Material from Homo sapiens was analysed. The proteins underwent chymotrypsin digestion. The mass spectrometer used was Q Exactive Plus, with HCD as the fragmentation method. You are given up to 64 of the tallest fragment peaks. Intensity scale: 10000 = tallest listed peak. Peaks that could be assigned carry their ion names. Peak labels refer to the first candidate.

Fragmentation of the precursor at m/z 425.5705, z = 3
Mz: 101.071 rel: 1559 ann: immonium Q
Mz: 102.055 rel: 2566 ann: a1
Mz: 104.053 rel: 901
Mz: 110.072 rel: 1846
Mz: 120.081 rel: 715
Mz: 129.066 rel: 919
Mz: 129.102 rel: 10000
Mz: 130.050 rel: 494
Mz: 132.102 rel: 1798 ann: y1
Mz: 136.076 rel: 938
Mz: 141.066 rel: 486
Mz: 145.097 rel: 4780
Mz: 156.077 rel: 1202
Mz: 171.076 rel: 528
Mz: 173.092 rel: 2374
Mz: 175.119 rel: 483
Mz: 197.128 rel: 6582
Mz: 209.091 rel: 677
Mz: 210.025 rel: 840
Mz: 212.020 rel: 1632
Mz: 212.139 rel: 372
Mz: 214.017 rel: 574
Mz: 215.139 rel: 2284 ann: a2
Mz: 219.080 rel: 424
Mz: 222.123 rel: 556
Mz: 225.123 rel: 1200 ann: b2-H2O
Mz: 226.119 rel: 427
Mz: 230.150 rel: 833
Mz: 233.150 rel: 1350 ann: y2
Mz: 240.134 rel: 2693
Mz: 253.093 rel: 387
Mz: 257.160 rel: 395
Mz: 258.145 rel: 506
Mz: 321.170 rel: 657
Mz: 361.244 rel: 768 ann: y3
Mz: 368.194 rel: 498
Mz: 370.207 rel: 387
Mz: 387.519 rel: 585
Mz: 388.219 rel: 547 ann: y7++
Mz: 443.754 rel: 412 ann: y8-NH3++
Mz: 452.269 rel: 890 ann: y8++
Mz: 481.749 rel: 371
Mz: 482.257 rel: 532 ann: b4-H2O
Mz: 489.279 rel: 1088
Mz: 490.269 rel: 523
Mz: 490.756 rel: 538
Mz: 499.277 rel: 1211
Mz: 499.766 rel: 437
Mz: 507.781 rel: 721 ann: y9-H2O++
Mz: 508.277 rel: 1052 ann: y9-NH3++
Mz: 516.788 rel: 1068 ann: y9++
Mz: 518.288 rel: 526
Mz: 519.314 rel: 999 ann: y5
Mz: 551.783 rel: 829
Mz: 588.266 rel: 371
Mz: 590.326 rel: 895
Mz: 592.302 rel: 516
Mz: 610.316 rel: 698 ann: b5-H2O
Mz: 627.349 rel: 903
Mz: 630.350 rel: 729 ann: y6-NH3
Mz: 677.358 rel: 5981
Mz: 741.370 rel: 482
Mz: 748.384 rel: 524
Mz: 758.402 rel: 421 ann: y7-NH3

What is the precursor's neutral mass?
The neutral mass is 1273.690 Da, from (m/z − 1.00728) × 3.

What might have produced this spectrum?
1) ELEKQQGTKTL (confidence 99%)

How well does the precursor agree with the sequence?
+1.5 ppm, based on a calculated m/z of 425.5699.

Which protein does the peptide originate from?
IQ motif and SEC7 domain-containing protein 3 (IQSEC3, Q9UPP2), residues 992 to 1002.

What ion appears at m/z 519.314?
m/z 519.314 is due to y5, that is, the last 5 residues (GTKTL), charge 1+.